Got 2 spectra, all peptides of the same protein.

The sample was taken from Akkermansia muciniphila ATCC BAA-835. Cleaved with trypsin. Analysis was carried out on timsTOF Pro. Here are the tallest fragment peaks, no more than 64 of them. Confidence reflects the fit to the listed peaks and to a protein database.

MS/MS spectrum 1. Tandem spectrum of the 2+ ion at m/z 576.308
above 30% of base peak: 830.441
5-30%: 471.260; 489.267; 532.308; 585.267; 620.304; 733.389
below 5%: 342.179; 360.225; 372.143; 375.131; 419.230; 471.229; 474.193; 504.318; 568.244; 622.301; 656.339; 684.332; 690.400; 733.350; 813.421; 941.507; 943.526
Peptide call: [Gln->pyro-Glu]-QPIPLMENVK
Match confidence: 0.99
Runners-up: none
Peak annotations: y7 at 830.441, y5 at 620.304, y6 at 733.389, y4 at 489.267, y4-H2O at 471.260, int(PLMEN) at 585.267, b5 at 532.308, b4 at 419.230, y8 at 943.526, int(PLME) at 471.229, int(PLMENV) at 684.332, y7-NH3 at 813.421, int(MEN) at 375.131, a5 at 504.318, y3 at 360.225

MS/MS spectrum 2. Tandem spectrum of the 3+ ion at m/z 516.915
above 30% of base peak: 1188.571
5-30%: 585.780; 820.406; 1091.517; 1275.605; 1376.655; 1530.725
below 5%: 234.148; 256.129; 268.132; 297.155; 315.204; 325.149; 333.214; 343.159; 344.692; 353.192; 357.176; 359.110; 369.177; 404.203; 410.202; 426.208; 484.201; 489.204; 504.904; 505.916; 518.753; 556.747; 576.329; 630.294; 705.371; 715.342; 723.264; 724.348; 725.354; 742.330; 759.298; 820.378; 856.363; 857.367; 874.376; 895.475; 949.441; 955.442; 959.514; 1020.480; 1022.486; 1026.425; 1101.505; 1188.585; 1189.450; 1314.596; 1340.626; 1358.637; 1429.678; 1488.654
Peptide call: TATSPAAEDEKDVSK
Match confidence: 0.99
Runners-up: none
Peak annotations: y11 at 1188.571, y12 at 1275.605, y13 at 1376.655, y10 at 1091.517, y11-H2O^2 at 585.780, y7 at 820.406, y14-H2O at 1429.678, y13-H2O at 1358.637, y8 at 949.441, y6 at 705.371, b4-H2O at 343.159, y9 at 1020.480, y2 at 234.148, y5 at 576.329, y6^2 at 353.192, b3-H2O at 256.129, y14^2 at 724.348, int(PAAED) at 484.201, int(ATSP) at 357.176, b11 at 1101.505, y3 at 333.214, y14-H2O^2 at 715.342, y3-H2O at 315.204, int(PAAE) at 369.177

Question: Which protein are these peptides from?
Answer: Aminoglycoside phosphotransferase domain-containing protein (Amuc_0030, B2UL88).

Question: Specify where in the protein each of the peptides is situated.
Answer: QPIPLMENVK (57-66), TATSPAAEDEKDVSK (257-271).

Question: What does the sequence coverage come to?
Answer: 25/364 residues (7%).